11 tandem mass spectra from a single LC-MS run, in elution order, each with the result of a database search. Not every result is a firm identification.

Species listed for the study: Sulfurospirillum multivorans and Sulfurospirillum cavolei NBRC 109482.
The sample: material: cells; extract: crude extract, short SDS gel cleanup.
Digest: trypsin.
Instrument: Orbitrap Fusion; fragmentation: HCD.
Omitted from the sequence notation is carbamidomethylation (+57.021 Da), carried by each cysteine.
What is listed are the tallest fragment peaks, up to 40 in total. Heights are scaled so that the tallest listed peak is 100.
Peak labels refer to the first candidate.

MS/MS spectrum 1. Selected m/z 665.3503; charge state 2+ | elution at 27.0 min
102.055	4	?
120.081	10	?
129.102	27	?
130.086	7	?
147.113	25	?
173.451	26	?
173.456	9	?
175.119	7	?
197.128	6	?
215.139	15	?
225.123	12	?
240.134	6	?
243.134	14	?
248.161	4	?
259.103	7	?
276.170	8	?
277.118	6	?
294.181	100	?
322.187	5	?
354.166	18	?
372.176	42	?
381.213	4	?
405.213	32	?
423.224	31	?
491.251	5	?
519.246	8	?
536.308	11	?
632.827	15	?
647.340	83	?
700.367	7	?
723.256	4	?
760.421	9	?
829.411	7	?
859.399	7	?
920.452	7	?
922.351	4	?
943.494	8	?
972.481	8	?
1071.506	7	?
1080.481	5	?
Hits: unidentified

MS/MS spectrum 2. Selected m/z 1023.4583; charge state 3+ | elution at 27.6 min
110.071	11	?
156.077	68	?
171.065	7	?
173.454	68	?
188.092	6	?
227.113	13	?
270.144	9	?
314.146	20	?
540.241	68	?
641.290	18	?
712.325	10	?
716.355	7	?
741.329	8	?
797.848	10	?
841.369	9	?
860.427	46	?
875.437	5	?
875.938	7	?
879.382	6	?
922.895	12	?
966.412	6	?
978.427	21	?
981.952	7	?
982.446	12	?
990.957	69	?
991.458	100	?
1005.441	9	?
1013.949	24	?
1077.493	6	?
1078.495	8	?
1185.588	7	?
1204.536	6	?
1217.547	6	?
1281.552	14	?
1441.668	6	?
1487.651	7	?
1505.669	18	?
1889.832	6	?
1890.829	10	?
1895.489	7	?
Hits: unassigned

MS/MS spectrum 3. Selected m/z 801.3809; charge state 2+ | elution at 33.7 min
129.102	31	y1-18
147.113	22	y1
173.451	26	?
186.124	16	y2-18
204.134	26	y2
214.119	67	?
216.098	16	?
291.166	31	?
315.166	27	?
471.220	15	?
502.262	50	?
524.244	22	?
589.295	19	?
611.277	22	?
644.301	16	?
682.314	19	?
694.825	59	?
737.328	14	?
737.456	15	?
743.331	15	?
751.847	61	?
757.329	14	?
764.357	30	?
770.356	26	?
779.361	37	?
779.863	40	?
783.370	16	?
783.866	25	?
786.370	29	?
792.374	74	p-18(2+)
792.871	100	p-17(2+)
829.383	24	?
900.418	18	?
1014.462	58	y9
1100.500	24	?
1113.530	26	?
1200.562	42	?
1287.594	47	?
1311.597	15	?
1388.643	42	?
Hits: {"DYIVPSNYDSMIGK": "30%", "DYVVPTNYDSMIGK": "15%"}
Another sequence also explains some of the peaks.

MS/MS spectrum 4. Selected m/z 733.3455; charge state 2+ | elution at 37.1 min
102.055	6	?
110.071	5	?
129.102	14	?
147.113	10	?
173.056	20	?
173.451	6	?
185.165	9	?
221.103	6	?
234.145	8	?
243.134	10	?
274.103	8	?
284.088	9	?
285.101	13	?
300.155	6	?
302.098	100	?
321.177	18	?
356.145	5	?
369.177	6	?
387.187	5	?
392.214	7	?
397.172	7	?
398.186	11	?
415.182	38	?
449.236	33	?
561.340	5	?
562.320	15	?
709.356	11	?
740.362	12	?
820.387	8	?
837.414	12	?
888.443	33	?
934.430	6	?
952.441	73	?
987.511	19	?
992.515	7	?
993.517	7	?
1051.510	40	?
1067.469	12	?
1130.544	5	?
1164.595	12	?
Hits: not identified

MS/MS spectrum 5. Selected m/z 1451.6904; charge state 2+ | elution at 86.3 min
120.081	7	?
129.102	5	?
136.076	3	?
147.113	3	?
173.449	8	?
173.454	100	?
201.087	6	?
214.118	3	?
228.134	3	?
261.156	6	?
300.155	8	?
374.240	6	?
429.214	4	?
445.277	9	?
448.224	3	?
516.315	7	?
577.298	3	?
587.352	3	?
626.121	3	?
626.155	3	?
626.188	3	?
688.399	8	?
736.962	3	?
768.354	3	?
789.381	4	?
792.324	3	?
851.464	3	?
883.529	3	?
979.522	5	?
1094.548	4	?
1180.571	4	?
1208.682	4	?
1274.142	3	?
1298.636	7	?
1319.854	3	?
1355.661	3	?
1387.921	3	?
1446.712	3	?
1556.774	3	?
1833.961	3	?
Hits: not identified

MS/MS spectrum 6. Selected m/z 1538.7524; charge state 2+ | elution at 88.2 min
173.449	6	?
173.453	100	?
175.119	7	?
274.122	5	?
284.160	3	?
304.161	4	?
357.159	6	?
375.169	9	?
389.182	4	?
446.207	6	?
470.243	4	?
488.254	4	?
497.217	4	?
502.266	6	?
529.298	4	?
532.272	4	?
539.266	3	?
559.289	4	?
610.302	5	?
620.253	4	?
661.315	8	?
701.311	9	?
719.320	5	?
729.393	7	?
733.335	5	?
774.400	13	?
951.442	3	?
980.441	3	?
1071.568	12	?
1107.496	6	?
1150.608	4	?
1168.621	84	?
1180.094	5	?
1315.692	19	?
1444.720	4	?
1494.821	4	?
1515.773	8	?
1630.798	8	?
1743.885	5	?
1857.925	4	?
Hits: unknown
Some peaks fit a peptide that may have been co-isolated: LCTIACPYGAINIDAEFPPSIIEEVER (2+), giving 175.12 = y1, 274.12 = b2, 304.16 = y2, 375.17 = b3, 488.25 = b4, 532.27 = y4, 559.29 = b5, 661.32 = y5, 719.32 = b6, 774.40 = y6, 1071.57 = y9, 1107.50 = b10, 1168.62 = y10, 1315.69 = y11, 1515.77 = y13, 1630.80 = y14, 1743.89 = y15, 1857.93 = y16

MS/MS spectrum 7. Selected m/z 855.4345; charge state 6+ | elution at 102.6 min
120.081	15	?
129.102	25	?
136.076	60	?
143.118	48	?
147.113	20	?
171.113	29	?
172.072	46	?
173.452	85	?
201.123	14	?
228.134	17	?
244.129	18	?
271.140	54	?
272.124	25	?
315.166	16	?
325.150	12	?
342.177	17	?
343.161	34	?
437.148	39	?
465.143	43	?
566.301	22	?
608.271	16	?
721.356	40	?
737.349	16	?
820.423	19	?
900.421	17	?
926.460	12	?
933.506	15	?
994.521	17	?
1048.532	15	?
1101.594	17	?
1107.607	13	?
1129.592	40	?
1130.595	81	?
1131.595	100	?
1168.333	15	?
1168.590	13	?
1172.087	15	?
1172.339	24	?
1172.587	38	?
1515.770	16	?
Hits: no reliable match

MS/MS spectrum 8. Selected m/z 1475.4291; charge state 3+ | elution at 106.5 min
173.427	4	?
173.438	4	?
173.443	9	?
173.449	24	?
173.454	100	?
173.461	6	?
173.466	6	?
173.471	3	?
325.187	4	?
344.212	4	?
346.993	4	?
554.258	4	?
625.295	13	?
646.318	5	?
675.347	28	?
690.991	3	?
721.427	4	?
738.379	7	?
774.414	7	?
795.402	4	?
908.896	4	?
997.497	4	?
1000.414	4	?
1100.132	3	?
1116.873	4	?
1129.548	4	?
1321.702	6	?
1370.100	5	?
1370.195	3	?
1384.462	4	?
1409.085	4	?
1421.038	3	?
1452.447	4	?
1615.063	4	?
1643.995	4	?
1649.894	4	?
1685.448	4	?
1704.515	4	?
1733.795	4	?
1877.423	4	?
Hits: unidentified

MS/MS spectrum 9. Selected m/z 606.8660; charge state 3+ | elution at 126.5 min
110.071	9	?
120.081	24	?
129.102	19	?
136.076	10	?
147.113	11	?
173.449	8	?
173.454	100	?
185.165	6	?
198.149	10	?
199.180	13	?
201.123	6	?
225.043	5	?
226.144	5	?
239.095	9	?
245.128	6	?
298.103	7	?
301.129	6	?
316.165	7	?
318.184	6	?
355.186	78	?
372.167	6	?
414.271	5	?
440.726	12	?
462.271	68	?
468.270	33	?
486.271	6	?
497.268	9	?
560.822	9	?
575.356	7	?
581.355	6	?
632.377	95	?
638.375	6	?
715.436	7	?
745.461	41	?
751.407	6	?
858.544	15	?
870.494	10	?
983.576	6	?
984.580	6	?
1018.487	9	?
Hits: no peptide assigned

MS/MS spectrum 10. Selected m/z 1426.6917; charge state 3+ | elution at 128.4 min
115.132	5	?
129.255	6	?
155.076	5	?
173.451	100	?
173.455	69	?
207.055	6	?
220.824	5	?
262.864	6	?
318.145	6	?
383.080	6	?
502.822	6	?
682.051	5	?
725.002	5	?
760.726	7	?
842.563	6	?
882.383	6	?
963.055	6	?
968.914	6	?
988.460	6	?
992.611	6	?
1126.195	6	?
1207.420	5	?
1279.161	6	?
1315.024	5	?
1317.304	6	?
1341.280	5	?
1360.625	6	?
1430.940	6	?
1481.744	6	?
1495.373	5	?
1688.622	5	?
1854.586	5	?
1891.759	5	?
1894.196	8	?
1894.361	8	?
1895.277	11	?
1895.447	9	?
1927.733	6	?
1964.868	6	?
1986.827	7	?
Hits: unidentified

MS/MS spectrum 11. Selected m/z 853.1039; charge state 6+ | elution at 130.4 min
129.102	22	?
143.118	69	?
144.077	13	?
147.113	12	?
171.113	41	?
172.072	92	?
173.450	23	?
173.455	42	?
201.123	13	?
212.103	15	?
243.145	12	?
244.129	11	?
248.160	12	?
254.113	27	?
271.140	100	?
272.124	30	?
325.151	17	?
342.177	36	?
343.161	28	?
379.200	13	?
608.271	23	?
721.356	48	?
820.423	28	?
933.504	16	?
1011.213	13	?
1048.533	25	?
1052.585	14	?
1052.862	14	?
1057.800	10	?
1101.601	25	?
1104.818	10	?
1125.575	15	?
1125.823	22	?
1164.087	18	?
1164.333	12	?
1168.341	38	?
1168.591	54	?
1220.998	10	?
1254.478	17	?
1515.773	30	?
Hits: no reliable match